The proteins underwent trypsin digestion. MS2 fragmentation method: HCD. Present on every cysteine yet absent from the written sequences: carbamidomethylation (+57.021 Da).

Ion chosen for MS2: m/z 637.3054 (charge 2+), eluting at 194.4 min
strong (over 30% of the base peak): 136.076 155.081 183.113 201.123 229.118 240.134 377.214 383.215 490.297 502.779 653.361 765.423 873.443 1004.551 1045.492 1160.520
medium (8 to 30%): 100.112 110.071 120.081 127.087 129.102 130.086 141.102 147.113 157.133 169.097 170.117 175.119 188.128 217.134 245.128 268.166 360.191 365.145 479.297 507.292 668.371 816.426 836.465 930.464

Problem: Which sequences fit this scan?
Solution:
* LDN[Deamidated]GGYYITTR (prob. 99%)

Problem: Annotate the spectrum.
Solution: imm. Y at 136.08; y1 at 175.12; a2 at 201.12; b2 at 229.12; y3-NH3 at 360.19; y3 at 377.21; y4 at 490.30; y5 at 653.36; y6 at 816.43; y7 at 873.44; y8 at 930.46; y9 at 1045.49; y10 at 1160.52